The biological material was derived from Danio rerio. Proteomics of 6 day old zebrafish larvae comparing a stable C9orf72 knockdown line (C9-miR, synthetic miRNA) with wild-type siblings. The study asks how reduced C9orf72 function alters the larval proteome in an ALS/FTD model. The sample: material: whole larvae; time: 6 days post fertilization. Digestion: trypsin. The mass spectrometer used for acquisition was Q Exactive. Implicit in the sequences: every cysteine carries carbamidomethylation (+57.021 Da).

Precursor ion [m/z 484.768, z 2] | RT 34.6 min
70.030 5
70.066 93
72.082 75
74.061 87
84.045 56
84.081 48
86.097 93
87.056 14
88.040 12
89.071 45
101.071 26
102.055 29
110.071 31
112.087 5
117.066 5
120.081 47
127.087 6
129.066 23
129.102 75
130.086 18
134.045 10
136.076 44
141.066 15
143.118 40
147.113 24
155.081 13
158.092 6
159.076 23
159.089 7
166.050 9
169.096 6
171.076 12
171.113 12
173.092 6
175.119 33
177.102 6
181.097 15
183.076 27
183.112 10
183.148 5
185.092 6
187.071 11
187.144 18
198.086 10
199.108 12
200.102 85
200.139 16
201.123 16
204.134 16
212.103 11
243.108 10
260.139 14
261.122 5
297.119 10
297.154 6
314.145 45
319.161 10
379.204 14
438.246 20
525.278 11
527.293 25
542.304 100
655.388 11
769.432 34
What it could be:
* AQNIPAQAR (98%)
Mods: none
Intensity explained: 40%
Cleavages seen: 4 of 8
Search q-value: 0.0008
Protein: Phospholipase B1, membrane-associated isoform X1 (plb1, A0AC58HRP9)
Protein positions: 778-786
Protein's organism: Danio rerio
Precursor neutral mass: 967.521 Da
Order taken from the database: A1-Q2, P5-A8
Peak labels: 70.066 -> imm P | 84.045 -> imm Q-NH3 | 86.097 -> imm L/I | 87.056 -> imm N | 101.071 -> imm Q | 112.087 -> imm R-NH3 | 158.092 -> y1-NH3 | 175.119 -> y1 | 183.076 -> b2-NH3 | 200.102 -> b2 | 297.119 -> b3-NH3 | 297.154 -> PAQ internal | 314.145 -> b3 | 525.278 -> y5-NH3 | 542.304 -> y5 | 655.388 -> y6 | 769.432 -> y7